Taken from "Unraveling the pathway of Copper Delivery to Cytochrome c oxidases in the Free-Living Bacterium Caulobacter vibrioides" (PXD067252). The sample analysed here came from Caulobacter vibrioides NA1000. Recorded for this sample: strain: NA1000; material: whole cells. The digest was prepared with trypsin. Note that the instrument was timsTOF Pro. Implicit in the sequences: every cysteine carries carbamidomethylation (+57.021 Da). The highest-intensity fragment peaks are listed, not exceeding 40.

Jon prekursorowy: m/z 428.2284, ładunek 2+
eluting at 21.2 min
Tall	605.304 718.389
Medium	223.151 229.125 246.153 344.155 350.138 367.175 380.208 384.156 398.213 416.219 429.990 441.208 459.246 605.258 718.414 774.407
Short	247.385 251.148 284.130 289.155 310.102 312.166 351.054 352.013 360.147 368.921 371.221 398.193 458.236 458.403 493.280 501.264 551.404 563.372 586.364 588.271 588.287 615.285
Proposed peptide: HIFPDAR (confidence 95%)
Mods: none
Theoretical neutral mass: 854.4399 Da
Backbone bonds with an ion: 4 of 6
Protein match: Replication restart protein PriA (priA, A0A0H3C3D4)
Order not shown by the fragments: P4-D5, A6-R7
Interpreted peaks: a2 223.15 | y2 246.15 | b2 251.15 | y3-NH3 344.16 | b3-H2O 380.21 | b3 398.21 | y4-NH3 441.21 | y4 458.24 | y5-NH3 588.27 | y5 605.30 | y6 718.39